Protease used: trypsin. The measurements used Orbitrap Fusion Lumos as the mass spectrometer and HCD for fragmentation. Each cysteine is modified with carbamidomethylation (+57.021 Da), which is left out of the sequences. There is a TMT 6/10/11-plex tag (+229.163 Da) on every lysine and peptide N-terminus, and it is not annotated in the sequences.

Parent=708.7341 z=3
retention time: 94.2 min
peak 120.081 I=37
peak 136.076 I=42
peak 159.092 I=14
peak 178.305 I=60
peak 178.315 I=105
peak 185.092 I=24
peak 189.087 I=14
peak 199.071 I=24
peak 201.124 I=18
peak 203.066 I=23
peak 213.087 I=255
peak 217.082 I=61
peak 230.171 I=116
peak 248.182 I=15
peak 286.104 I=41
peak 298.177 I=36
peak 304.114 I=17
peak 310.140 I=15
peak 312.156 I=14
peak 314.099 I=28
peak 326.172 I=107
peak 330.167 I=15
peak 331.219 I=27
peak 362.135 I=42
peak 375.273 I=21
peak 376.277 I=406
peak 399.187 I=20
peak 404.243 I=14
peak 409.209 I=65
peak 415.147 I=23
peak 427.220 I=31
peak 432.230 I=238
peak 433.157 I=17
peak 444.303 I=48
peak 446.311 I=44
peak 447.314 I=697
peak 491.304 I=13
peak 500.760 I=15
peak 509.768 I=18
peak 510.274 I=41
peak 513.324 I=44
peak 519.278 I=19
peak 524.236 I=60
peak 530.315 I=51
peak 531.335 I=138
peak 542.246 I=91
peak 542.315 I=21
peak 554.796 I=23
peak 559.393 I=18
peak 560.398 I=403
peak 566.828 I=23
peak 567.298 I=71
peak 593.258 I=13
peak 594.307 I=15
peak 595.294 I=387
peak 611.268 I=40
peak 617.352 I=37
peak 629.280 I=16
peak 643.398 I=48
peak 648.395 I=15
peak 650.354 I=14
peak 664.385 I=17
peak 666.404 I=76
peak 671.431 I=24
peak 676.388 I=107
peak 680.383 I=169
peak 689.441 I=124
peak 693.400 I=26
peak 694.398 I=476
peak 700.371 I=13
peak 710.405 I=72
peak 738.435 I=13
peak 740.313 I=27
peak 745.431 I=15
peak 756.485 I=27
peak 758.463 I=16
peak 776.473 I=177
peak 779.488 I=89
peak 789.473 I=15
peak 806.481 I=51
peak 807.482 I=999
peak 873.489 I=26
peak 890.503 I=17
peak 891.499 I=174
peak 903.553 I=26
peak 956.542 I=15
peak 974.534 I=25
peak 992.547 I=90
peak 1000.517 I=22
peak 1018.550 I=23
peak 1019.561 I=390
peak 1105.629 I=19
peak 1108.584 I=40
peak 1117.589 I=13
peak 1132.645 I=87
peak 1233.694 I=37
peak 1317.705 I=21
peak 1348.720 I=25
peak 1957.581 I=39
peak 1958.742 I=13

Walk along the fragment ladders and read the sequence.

The precursor sits at m/z 708.7341 with charge 3+, so the neutral mass is 2123.180 Da.

y series (read from the C-terminus; start 19.018, water plus a proton):
y1 376.277: +357.259 = K(+229.16)
y2 447.314: +71.037 = A
y3 560.398: +113.084 = L/I
y4 689.441: +129.043 = E
y5 776.473: +87.032 = S
y6 891.499: +115.026 = D
y7 992.547: +101.048 = T
y8 1105.629: +113.082 = L/I
y10 1317.705: +212.076 = a gap consistent with D + P
End of the y ladder to MH+: 806.48 = a stretch that the mass alone does not identify

b ladder, starting at 1.007 for a proton, read from the N-terminus:
b1 331.219: +330.212 = T with the terminal +229.16
b2 444.303: +113.084 = L/I
b3 531.335: +87.032 = S
b4 694.398: +163.063 = Y
b5 807.482: +113.084 = L/I
b7 1019.561: +212.079 = a gap consistent with D + P
b8 1132.645: +113.084 = L/I
b9 1233.694: +101.049 = T
b10 1348.720: +115.026 = D

The steps fix TLSYL{212.079}LTDSELAK, where a mass stands for residues that they leave open. Any L could be I.

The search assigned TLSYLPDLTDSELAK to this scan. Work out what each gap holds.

PD accounts for the 212.079 gap (calc. 212.080).
Total: 2123.177 Da calculated, 2123.180 Da from the precursor.

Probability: 0.99
Ion assignments:
m/z 376.277: y1
m/z 447.314: y2
m/z 560.398: y3
m/z 689.441: y4
m/z 776.473: y5
m/z 891.499: y6
m/z 992.547: y7
m/z 1105.629: y8
m/z 1317.705: y10
m/z 331.219: b1
m/z 444.303: b2
m/z 531.335: b3
m/z 694.398: b4
m/z 807.482: b5
m/z 1019.561: b7
m/z 1132.645: b8
m/z 1233.694: b9
m/z 1348.720: b10
m/z 671.431: y4-H2O
m/z 758.463: y5-H2O
m/z 873.489: y6-H2O
m/z 974.534: y7-H2O
m/z 650.354: y10-H2O²⁺
m/z 513.324: b3-H2O
m/z 676.388: b4-H2O
m/z 789.473: b5-H2O
m/z 666.404: a4
m/z 779.488: a5
m/z 185.092: int. PD-CO
m/z 189.087: int. TD-CO
m/z 199.071: int. TD-H2O
m/z 201.124: int. LS
m/z 203.066: int. DS
m/z 213.087: int. PD
m/z 217.082: int. TD
m/z 286.104: int. TDS-H2O
m/z 304.114: int. TDS
m/z 312.156: int. DLT-H2O
m/z 326.172: int. LPD
m/z 330.167: int. DLT
m/z 427.220: int. PDLT
m/z 433.157: int. TDSE
m/z 542.246: int. PDLTD
m/z 629.280: int. PDLTDS
m/z 136.076: immonium Y
m/z 230.171: tag ion